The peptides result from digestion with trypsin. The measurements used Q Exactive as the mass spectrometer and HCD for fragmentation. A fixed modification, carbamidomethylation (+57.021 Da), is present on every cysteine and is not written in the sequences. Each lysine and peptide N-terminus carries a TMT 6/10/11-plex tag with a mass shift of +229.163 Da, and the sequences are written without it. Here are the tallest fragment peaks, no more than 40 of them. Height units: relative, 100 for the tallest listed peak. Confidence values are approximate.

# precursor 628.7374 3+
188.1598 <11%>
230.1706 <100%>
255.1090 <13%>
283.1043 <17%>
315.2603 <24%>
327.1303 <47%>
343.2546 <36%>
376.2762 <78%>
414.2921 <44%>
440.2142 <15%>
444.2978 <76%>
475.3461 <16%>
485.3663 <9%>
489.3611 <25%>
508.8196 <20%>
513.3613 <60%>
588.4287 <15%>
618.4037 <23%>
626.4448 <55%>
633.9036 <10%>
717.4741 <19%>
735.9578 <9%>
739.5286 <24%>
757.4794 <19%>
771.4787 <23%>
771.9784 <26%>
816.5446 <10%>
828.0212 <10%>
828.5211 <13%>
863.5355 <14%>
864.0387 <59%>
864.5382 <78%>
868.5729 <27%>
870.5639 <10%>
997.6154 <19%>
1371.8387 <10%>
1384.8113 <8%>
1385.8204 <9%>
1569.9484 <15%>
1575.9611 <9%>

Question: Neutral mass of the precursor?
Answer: The value is 1883.190 Da, the product of (m/z − 1.00728) and 3.

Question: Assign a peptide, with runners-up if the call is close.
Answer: LAVILEELREIK
Confidence: 0.99
Next best: none found

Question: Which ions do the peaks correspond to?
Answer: intact tag = 230.17; y1+ = 376.28; y5++ = 444.30; b3+ = 513.36; b4+ = 626.44; b2+ = 414.29; b1+ = 343.25; b6+ = 868.57; y11++ isotope = 771.98; y2+ = 489.36; a1+ = 315.26; b5+ = 739.53; y3+ = 618.40; y11++ = 771.48; y6++ = 508.82; b7+ = 997.62; y4-NH3+ = 757.48; y9+ = 1371.84; y5-NH3+ = 870.56; b9++ = 633.90; a3+ = 485.37; y10++ = 735.96

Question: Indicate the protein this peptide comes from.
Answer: Transmembrane and coiled-coil domain protein 3 (TMCC3, Q9ULS5), residues 287 to 298.

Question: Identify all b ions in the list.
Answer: b1, b2, b3, b4, b5, b6, b7 and b9.